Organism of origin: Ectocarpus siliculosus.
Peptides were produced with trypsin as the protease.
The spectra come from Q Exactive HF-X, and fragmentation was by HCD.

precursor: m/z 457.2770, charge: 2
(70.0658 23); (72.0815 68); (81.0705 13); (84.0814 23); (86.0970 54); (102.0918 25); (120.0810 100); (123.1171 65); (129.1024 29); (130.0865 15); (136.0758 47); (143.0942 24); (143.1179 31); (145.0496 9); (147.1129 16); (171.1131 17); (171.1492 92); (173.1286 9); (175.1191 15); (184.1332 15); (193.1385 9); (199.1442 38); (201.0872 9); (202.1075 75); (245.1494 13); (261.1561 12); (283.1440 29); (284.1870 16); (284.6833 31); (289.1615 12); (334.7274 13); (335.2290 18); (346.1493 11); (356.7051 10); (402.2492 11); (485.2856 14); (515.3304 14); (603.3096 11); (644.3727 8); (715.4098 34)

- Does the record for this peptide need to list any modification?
  None.

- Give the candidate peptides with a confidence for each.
  - VVAELLGGR	firm, 99%

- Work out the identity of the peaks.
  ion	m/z
y1 +R	175.1191
y3 +GG	289.1615
y4 +L	402.2492
y5 +L	515.3304
y6 +E	644.3727
y7 +A	715.4098
b2 +VV	199.1442
a2	171.1492
imm V	72.0815
imm L/I	86.0970

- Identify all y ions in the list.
  y1, y3, y4, y5, y6 and y7.

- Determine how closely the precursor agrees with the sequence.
  Calculated m/z: 457.2769; error: +0.2 ppm.

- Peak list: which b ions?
  b2.

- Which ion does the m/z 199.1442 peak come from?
  m/z: 199.1442 | Ion: b2 | Description: the first 2 residues (VV), charge 1+